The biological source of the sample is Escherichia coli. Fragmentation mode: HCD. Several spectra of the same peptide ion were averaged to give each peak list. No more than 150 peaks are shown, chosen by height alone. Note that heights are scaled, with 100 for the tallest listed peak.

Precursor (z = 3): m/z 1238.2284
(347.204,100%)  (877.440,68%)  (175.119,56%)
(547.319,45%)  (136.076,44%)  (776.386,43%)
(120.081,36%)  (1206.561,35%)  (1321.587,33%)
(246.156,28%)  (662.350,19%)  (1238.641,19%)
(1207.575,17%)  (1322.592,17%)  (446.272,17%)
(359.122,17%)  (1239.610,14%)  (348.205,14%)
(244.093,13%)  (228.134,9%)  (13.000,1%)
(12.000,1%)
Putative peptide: YDDGALTAEMGLFLINFNN[Deamidated]QYDSNQTNDTVTAR, unlikely, 35%; alternatively YDDGALTAEMGLFLIN[Deamidated]FNNQYDSNQTNDTVTAR, unlikely, 25%; alternatively YDDGALTAEMGLFLINFN[Deamidated]NQYDSNQTNDTVTAR, unlikely, 25%
Same sequence; the site is what is uncertain.
From protein: Fe(3+) dicitrate transport protein FecA (fecA, P13036)
Taxon: Escherichia coli
Fragment annotation (top candidate): 120.08 = Imm-F, 136.08 = Imm-Y, 175.12 = y1, 228.13 = internal-IN, 244.09 = internal-N[Deamidated]Q, 246.16 = y2, 347.20 = y3, 348.21 = y3 isotope, 359.12 = internal-DDGA, 446.27 = y4, 547.32 = y5, 662.35 = y6, 776.39 = y7, 877.44 = y8, 1206.56 = y11, 1207.58 = y11 isotope, 1321.59 = y12, 1322.59 = y12 isotope